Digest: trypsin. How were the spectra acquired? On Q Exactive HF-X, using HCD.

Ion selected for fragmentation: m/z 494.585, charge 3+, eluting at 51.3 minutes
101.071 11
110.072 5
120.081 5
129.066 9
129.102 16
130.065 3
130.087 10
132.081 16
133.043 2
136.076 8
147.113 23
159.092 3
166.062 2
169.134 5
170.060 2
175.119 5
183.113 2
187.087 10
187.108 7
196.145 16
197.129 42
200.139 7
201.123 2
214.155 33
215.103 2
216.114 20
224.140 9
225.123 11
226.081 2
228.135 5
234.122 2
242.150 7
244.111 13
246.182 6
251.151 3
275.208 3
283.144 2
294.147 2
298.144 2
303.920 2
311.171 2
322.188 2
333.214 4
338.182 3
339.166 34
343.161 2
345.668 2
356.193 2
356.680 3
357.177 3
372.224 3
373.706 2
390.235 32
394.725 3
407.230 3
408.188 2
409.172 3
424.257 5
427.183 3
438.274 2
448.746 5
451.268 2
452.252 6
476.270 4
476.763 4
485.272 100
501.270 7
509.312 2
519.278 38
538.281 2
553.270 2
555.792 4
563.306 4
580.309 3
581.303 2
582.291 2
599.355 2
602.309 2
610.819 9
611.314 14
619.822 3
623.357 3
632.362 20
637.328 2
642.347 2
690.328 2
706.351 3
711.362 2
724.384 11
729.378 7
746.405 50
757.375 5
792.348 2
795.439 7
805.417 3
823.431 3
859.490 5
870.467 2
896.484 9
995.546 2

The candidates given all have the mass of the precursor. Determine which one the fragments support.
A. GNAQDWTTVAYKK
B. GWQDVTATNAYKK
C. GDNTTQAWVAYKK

B - GWQDVTATNAYKK. b and y ion matches: 4 for A, 12 for B and 4 for C.

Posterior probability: 99%
Identified fragments: imm(Q) at 101.071; y1-H2O at 129.102; y1-NH3 at 130.087; imm(Y) at 136.076; y1 at 147.113; imm(W) at 159.092; a2 at 216.114; b2 at 244.111; y2 at 275.208; y3 at 438.274; y8²⁺ at 448.746; y4 at 509.312; y10²⁺ at 555.792; y11-H2O²⁺ at 610.819; y11-NH3²⁺ at 611.314; y11²⁺ at 619.822; y5 at 623.357; y7 at 795.439; y8 at 896.484; y9 at 995.546
Looks chimeric with: QINLEGSVK (2+), giving b2 at 242.150; y2 at 246.182; y3 at 333.214; b3 at 356.193; y4 at 390.235; y5 at 519.278; y6 at 632.362; y7 at 746.405; y8 at 859.490